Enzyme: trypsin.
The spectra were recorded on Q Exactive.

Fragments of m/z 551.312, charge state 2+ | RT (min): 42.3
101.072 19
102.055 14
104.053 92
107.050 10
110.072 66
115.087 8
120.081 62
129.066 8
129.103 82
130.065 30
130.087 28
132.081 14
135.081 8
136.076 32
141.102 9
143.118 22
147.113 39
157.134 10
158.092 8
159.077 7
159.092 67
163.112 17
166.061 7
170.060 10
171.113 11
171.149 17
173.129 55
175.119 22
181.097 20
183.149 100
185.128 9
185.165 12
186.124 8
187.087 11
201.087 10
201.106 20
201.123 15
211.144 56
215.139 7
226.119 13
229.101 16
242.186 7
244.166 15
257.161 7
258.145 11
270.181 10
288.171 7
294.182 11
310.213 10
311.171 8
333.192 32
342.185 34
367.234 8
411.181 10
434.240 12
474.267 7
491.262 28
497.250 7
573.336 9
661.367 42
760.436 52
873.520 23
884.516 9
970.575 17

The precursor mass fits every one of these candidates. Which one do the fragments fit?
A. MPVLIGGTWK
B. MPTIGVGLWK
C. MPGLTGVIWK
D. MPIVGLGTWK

Answer: D
In terms of matched b and y ions, the counts are 8 for A, 5 for B, 5 for C and 10 for D.

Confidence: 99%
Interpreted peaks: 147.11 y(1); 333.19 y(2); 434.24 y(3); 491.26 y(4); 661.37 y(6); 760.44 y(7); 873.52 y(8); 970.58 y(9); 229.10 b(2); 342.19 b(3); 129.10 y(1)-H2O; 130.09 y(1)-NH3; 201.11 a(2); 270.18 int IVG; 310.21 int PIV; 367.23 int PIVG; 104.05 immonium M; 159.09 immonium W